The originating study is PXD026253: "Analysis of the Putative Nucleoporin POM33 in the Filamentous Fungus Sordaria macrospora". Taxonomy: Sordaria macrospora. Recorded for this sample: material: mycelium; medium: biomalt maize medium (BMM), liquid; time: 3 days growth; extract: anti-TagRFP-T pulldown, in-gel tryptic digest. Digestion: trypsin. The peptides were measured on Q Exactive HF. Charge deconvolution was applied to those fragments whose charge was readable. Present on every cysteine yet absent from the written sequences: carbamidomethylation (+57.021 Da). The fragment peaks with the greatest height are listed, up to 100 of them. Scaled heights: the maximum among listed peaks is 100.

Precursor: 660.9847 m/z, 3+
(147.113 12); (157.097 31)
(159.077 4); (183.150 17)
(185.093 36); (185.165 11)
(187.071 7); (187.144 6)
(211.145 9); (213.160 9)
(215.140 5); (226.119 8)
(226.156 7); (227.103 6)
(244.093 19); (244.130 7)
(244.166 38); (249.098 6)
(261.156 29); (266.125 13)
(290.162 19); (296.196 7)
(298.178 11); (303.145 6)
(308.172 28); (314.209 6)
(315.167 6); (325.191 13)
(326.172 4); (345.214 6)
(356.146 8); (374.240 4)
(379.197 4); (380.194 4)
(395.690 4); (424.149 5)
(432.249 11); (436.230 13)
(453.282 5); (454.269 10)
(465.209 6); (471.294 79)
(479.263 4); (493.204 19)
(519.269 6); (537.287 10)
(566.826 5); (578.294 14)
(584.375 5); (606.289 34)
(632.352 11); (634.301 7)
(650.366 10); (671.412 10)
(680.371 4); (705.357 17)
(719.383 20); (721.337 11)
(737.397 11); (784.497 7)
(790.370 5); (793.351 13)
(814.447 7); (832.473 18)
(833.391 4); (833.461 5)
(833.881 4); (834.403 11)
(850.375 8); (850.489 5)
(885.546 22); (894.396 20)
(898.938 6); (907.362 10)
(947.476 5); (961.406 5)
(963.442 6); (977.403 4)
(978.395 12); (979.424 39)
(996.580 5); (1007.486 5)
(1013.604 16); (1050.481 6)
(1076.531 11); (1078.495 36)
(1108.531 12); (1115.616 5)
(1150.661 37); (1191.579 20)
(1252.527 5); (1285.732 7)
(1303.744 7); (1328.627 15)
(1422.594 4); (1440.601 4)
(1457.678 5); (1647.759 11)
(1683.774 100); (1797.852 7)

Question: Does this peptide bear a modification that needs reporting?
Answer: Nope.

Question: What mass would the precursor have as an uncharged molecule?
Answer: It comes to 1979.932 Da, via (m/z − 1.00728) × 3.

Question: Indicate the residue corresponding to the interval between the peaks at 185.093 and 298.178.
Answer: The spacing of 113.085 matches leucine or isoleucine (L/I), whose residue mass is 113.084.

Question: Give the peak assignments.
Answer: 147.113: y1+ | 244.166: y2+ | 345.214: y3+ | 432.249: y4+ | 634.301: y6+ | 721.337: y7+ | 850.375: y8+ | 979.424: y9+ | 1078.495: y10+ | 1191.579: y11+ | 1328.627: y12+ | 1457.678: y13+ | 1683.774: y15+ | 898.938: y16++ | 947.476: y17++ | 185.093: b2+ | 298.178: b3+ | 790.370: b7+ | 395.690: b7++ | 226.156: y2-H2O+ | 961.406: y9-H2O+ | 833.391: y15-H2O++ | 833.881: y15-NH3++ | 157.097: a2+ | 356.146: PEE internal | 380.194: EHL internal | 479.263: EHLV internal | 493.204: PEEH internal | 606.289: PEEHL internal | 705.357: PEEHLV internal

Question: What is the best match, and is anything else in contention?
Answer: {"SPIPEEHLVEESSDSTPK": "very strong"}

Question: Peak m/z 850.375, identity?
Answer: At m/z 850.375: y8+, corresponding to the last 8 residues (ESSDSTPK), charge 1+.